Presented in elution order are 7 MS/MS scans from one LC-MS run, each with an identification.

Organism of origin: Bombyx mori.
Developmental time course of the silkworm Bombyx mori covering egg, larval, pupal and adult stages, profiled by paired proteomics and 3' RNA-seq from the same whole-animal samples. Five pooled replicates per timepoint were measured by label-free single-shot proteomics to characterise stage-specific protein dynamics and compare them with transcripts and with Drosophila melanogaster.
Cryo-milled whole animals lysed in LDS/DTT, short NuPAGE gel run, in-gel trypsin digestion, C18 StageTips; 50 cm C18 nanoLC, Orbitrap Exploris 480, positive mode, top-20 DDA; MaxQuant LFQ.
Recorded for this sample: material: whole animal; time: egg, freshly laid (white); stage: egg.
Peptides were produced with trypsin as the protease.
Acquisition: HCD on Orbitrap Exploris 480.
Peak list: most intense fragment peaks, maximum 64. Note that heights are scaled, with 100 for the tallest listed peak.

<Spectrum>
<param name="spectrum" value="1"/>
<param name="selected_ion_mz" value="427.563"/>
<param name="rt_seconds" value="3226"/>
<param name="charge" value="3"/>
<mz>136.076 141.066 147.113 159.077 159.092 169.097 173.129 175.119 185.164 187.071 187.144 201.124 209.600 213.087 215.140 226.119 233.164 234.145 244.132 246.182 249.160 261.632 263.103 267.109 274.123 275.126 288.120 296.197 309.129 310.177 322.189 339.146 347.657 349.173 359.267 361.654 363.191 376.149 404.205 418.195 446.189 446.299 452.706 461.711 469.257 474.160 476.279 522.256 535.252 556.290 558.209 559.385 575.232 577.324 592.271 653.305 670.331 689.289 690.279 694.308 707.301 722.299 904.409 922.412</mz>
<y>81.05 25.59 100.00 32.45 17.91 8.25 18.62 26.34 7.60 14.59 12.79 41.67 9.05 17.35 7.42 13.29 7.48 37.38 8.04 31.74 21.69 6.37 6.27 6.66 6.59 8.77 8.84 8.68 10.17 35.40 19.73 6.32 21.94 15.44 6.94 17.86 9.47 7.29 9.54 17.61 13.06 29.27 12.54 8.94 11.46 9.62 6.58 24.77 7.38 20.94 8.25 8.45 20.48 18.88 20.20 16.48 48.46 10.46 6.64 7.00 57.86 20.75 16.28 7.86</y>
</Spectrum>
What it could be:
#1 GNHHEFISLVK	0.99
Intensity explained: 30%
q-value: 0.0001
Measured neutral mass: 1279.667 Da
Residues whose order the peaks leave open: G1-H3
Labelled peaks: y1 (147.11) | y4-NH3++ (215.14) | y2 (246.18) | b5++ (288.12) | b3 (309.13) | y3 (359.27) | b6++ (361.65) | b7++ (418.20) | b4 (446.19) | y4 (446.30) | b8-H2O++ (452.71) | b8++ (461.71) | b5-NH3 (558.21) | y5 (559.39) | b5 (575.23) | a6 (694.31) | b6 (722.30) | b8-H2O (904.41) | b8 (922.41)

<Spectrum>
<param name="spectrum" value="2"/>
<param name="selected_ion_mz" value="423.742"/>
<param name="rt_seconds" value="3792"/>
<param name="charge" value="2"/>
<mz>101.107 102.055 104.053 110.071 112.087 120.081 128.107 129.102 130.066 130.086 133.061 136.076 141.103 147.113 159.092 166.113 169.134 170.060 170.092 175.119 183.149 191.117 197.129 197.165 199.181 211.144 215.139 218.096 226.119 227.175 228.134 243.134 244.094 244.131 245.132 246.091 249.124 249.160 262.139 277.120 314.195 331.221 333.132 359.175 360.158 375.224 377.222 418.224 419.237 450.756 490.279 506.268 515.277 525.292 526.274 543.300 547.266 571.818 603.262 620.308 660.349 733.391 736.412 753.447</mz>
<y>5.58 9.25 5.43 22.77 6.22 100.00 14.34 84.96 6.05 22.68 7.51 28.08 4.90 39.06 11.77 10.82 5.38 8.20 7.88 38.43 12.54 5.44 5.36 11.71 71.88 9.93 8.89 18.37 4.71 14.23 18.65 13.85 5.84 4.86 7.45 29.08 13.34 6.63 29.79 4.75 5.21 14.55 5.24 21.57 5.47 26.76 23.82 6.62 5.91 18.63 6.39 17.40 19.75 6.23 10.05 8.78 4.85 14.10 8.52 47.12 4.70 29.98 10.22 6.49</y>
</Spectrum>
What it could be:
#1 IINMLDK	0.99
Intensity explained: 40%
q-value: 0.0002
Measured neutral mass: 845.469 Da
Residues whose order the peaks leave open: none
Labelled peaks: K immonium (101.11) | M immonium (104.05) | y1-H2O (129.10) | y1-NH3 (130.09) | y1 (147.11) | a2 (199.18) | b2 (227.18) | y2-H2O (244.13) | y2 (262.14) | int(INM) (359.18) | int(MLD) (360.16) | y3 (375.22) | y4 (506.27) | y5 (620.31) | y6 (733.39)

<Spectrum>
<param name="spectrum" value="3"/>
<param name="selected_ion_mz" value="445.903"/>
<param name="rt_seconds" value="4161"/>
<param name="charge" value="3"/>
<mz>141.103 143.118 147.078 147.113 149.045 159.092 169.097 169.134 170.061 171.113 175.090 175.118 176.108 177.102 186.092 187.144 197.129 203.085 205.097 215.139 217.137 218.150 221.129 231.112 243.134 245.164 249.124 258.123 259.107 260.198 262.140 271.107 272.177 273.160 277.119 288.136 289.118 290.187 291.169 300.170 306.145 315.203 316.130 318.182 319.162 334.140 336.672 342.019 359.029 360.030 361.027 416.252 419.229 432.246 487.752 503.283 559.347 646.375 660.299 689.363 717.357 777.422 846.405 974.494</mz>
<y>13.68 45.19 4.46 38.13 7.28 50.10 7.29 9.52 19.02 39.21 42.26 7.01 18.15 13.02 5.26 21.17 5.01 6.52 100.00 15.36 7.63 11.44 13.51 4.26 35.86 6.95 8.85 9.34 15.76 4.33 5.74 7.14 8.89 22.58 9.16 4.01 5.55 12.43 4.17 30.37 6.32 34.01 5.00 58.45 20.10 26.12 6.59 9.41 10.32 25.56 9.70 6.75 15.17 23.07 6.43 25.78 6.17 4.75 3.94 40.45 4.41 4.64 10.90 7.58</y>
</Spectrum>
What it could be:
#1 FTIKEDWTPAK	0.99
Intensity explained: 18%
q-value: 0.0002
Measured neutral mass: 1334.687 Da
Residues whose order the peaks leave open: F1-T2, D6-W7
Labelled peaks: y1 (147.11) | W immonium (159.09) | y2 (218.15) | a2 (221.13) | b2-H2O (231.11) | b2 (249.12) | y3 (315.20) | y4 (416.25) | y8++ (487.75) | y6 (717.36) | y7 (846.41) | y8 (974.49)

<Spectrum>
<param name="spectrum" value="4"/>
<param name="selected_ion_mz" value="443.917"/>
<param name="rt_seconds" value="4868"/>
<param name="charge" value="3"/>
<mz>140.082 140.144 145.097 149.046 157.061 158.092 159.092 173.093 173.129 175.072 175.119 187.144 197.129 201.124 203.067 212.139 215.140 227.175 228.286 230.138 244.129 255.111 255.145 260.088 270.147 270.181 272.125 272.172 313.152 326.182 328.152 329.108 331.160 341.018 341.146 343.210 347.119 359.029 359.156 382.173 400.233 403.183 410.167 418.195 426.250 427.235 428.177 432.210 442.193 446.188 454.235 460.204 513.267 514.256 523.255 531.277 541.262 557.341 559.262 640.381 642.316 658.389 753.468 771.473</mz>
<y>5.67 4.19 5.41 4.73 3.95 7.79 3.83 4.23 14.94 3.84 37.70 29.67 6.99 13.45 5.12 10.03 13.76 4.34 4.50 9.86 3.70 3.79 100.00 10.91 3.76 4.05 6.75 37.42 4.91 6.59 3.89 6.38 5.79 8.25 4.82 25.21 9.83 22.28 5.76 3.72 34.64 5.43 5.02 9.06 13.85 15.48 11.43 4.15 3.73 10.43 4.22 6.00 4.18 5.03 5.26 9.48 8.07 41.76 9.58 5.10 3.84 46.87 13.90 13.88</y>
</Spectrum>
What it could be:
#1 LSSDGVLTITAPR	0.99
Intensity explained: 70%
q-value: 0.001
Measured neutral mass: 1328.729 Da
Residues whose order the peaks leave open: L1-S2, S3-D4, I9-T10
Labelled peaks: int(TA-CO) (145.10) | int(SS-H2O) (157.06) | y1-NH3 (158.09) | int(TA) (173.09) | a2 (173.13) | int(SS) (175.07) | y1 (175.12) | int(LT-CO) (187.14) | int(LT-H2O) (197.13) | b2 (201.12) | int(SD) (203.07) | int(LT) (215.14) | y2-NH3 (255.15) | int(SDG) (260.09) | b3-H2O (270.15) | int(GVL) (270.18) | int(DGV) (272.13) | y2 (272.17) | y3-NH3 (326.18) | y3 (343.21) | int(SSDG) (347.12) | int(SDGV) (359.16) | b4 (403.18) | y4-H2O (426.25) | y4-NH3 (427.24) | a5 (432.21) | b5-H2O (442.19) | b5 (460.20) | b6-H2O (541.26) | y5 (557.34) | y6-H2O (640.38) | y6 (658.39) | y7-H2O (753.47) | y7 (771.47)

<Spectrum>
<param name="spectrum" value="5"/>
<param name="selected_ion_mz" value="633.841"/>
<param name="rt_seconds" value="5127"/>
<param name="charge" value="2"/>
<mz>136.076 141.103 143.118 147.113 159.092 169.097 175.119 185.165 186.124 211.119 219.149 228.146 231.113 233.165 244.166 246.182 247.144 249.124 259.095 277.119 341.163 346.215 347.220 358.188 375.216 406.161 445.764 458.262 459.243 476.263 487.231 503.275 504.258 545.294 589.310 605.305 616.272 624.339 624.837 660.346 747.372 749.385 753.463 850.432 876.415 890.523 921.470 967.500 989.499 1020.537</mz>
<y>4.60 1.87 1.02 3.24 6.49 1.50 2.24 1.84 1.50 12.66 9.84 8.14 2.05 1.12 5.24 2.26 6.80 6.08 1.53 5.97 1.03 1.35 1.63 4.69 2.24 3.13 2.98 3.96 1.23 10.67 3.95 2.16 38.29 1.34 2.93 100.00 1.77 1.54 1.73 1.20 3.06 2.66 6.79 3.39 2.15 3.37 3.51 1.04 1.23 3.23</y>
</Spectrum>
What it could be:
#1 FVVATGFSPDVK	0.90
Intensity explained: 14%
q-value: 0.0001
Measured neutral mass: 1265.667 Da
Residues whose order the peaks leave open: F1-V2, G6-F7, P9-D10
Labelled peaks: y1 (147.11) | a2 (219.15) | y2 (246.18) | b2 (247.14) | b3 (346.22) | y4 (458.26) | y5 (545.29) | precursor-H2O++ (624.84) | y7 (749.39) | y8 (850.43) | y9 (921.47) | y10 (1020.54)

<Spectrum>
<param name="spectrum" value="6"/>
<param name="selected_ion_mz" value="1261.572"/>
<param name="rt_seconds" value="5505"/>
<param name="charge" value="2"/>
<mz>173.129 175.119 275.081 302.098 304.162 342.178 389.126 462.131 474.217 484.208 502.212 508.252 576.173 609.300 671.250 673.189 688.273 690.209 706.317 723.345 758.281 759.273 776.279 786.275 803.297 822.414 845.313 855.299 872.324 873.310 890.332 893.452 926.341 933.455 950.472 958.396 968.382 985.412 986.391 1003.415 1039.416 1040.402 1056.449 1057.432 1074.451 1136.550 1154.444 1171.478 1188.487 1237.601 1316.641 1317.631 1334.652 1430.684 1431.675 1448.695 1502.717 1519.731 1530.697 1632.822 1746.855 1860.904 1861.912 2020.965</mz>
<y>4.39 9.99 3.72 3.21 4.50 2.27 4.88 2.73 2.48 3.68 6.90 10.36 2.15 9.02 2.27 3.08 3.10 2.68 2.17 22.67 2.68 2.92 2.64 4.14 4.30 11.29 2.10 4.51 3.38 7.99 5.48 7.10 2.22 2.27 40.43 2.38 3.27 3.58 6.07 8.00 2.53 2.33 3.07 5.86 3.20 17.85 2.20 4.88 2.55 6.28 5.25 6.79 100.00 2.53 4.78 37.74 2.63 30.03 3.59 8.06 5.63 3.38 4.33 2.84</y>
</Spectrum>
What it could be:
#1 SIDGEC[Carbamidomethyl]NNLANPTWGAVNTGFER	0.99
Intensity explained: 90%
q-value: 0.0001
Measured neutral mass: 2521.129 Da
Residues whose order the peaks leave open: S1-E5, G20-F21
Labelled peaks: a2 (173.13) | y1 (175.12) | int(C[Carbamidomethyl]N) (275.08) | int(DGE) (302.10) | y2 (304.16) | int(NNL) (342.18) | int(C[Carbamidomethyl]NN) (389.13) | int(DGEC[Carbamidomethyl]) (462.13) | a5 (474.22) | b5-H2O (484.21) | b5 (502.21) | y4 (508.25) | y5 (609.30) | y6-NH3 (706.32) | y6 (723.35) | b7-H2O (758.28) | b7-NH3 (759.27) | y7 (822.41) | b8-H2O (872.32) | b8-NH3 (873.31) | b8 (890.33) | y8 (893.45) | y9-NH3 (933.46) | y9 (950.47) | b9-H2O (985.41) | b9-NH3 (986.39) | b9 (1003.42) | b10-H2O (1056.45) | b10-NH3 (1057.43) | b10 (1074.45) | y10 (1136.55) | b11-NH3 (1171.48) | b11 (1188.49) | y11 (1237.60) | y12-H2O (1316.64) | y12-NH3 (1317.63) | y12 (1334.65) | y13-H2O (1430.68) | y13-NH3 (1431.68) | y13 (1448.70) | y14-NH3 (1502.72) | y14 (1519.73) | y15 (1632.82) | y16 (1746.86) | y17 (1860.90) | y17 iso1 (1861.91)

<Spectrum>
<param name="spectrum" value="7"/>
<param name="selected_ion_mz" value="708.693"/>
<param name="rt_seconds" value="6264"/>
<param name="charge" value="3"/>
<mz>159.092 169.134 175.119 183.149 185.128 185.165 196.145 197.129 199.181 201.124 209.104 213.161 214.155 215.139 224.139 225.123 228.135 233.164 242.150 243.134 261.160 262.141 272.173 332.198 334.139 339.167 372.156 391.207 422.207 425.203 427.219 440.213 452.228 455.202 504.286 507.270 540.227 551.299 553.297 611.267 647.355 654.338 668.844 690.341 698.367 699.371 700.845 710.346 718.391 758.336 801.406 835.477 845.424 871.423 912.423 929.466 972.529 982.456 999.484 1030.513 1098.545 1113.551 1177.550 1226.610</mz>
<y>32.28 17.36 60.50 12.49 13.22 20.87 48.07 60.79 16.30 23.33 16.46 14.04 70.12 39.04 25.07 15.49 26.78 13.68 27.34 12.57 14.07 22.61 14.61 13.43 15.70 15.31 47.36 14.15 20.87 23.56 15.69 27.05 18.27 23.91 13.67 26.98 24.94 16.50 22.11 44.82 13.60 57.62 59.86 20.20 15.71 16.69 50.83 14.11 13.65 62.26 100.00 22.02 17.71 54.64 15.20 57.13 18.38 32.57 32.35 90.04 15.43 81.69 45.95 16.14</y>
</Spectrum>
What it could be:
#1 ELNTLQQAGAVQLFADYDK	0.99
Intensity explained: 28%
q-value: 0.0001
Measured neutral mass: 2123.057 Da
Residues whose order the peaks leave open: E1-L2, N3-Q6, Q7-A8, G9-A10, D18-K19
Labelled peaks: a2 (215.14) | b2-H2O (225.12) | int(GAV) (228.14) | b2 (243.13) | y2 (262.14) | int(LFA) (332.20) | int(FAD) (334.14) | b3-H2O (339.17) | y3 (425.20) | b4-H2O (440.21) | y4 (540.23) | b5-H2O (553.30) | y5 (611.27) | b6 (699.37) | y6 (758.34) | y7 (871.42) | y8-NH3 (982.46) | y8 (999.48) | y9 (1098.55) | y11 (1226.61)